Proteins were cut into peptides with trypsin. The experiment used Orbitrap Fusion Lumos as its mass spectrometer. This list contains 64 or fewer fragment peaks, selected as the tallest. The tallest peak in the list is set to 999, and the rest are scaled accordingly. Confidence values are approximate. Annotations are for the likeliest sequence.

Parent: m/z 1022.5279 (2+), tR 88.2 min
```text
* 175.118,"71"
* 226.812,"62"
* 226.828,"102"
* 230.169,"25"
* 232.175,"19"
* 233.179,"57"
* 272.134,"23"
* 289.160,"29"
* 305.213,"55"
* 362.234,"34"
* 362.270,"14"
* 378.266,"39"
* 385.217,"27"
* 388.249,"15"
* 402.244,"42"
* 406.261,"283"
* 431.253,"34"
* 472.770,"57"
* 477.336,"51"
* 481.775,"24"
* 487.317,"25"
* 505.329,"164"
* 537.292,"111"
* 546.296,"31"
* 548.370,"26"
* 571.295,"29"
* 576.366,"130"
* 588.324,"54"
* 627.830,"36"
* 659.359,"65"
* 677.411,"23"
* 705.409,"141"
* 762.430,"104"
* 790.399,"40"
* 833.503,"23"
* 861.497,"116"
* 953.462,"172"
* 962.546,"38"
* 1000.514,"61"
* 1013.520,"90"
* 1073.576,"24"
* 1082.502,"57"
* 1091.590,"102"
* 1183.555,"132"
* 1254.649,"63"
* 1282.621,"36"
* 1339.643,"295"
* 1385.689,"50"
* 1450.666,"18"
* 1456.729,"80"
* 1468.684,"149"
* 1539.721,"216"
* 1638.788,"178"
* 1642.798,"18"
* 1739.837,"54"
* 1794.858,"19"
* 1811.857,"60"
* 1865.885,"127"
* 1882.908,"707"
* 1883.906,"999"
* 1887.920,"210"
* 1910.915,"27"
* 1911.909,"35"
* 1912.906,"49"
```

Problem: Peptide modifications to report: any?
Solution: Yes, the peptide is modified: a TMTpro tag on the N-terminus.

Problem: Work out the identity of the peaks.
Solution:
- y(1), 175.118
- y(2), 289.160
- y(3), 402.244
- y(4), 588.324
- y(5), 659.359
- y(6), 790.399
- y(7), 953.462
- y(8), 1082.502
- y(9), 1183.555
- y(10), 1282.621
- y(11), 1339.643
- y(12), 1468.684
- y(13), 1539.721
- y(14), 1638.788
- b(1), 406.261
- b(2), 505.329
- b(3), 576.366
- b(4), 705.409
- b(5), 762.430
- b(6), 861.497
- b(7), 962.546
- b(8), 1091.590
- b(9), 1254.649
- b(10), 1385.689
- b(11), 1456.729
- b(12), 1642.798
- y(2)-NH3, 272.134
- y(3)-NH3, 385.217
- y(4)-NH3, 571.295
- y(12)-H2O, 1450.666
- b(2)-H2O, 487.317
- b(8)-H2O, 1073.576
- a(1), 378.266
- a(2), 477.336
- a(3), 548.370
- a(4), 677.411
- a(6), 833.503
- p-H2O^2, 1013.520
- tag ion, 305.213

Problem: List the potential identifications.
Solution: (+304.21)-TVAEGVTEYMAWLNR (confidence 99%)